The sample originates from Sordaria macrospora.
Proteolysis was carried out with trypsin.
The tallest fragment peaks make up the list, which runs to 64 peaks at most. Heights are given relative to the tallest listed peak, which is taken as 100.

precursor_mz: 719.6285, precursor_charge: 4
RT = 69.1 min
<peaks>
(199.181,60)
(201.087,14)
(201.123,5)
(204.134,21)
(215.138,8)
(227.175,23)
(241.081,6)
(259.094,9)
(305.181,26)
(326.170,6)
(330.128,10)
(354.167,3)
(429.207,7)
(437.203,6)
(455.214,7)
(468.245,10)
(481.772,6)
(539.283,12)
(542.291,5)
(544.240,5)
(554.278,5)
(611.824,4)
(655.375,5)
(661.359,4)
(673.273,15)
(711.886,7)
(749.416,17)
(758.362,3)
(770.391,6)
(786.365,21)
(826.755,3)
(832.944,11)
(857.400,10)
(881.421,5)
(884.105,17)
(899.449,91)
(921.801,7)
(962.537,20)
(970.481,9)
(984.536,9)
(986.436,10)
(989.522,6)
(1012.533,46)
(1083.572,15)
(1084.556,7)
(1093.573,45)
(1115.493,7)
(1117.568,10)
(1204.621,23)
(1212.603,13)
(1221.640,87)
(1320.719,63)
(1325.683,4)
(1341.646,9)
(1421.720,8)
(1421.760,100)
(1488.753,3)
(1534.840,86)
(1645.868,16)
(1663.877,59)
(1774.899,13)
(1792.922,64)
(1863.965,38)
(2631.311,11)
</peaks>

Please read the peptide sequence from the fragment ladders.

Neutral mass 2874.485 Da (precursor m/z 719.6285, 4+).

With water plus a proton (19.018) as the starting point, the y ladder from the C-terminus reads:
y2 204.134: +185.116 = a gap that could be G + K
y3 305.181: +101.047 = T
y4 468.245: +163.064 = Y
y5 539.283: +71.038 = A
y7 749.416: +210.133 = a gap that could be L/I + P
y9 962.537: +213.121 = a gap that could be G + R, or N + V
y10 1093.573: +131.036 = M
y11 1221.640: +128.067 = Q
y12 1320.719: +99.079 = V
y13 1421.760: +101.041 = T
y14 1534.840: +113.080 = L/I
y15 1663.877: +129.037 = E
y16 1792.922: +129.045 = E
y17 1863.965: +71.043 = A
From the last y ion up to MH+: 1011.53 = an unassigned stretch

Start at 1.007 (a proton) and follow the b series from the N-terminus:
b2 227.175: +226.168 = tentatively L/I + L/I
b? 655.375: +428.200 = an unassigned stretch
b? 770.391: +115.016 = D
b? 899.449: +129.058 = E
b? 1012.533: +113.084 = L/I
b? 1083.572: +71.039 = A
b? 1212.603: +129.031 = E
b? 1341.646: +129.043 = E

Together the steps give [gap 226.168][gap 428.200]DELAEELTVQM[gap 213.121][gap 210.133]AYT[gap 185.116], with each open stretch written as its mass. I and L are not distinguished.

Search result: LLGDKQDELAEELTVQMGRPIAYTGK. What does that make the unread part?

226.168 = LL (calculated 226.168)
428.200 = GDKQ (calculated 428.202)
213.121 = GR (calculated 213.123)
210.133 = PI (calculated 210.137)
185.116 = GK (calculated 185.116)
Total: 2874.480 Da calculated, 2874.485 Da from the precursor.

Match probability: 99%
Assignments:
199.181 a2
201.087 AE internal
201.123 TV internal
204.134 y2
215.138 LT internal
227.175 b2
241.081 EE-H2O internal
259.094 EE internal
305.181 y3
330.128 AEE internal
429.207 GDKQ internal
468.245 y4
481.772 y9 2+
539.283 y5
542.291 b10 2+
655.375 b6
749.416 y7
770.391 b7
881.421 b8-H2O
899.449 b8
962.537 y9
984.536 a9
1012.533 b9
1083.572 b10
1093.573 y10
1204.621 b22 2+
1212.603 b11
1221.640 y11
1320.719 y12
1341.646 b12
1421.760 y13
1534.840 y14
1645.868 y15-H2O
1663.877 y15
1774.899 y16-H2O
1792.922 y16
1863.965 y17
2631.311 y24-H2O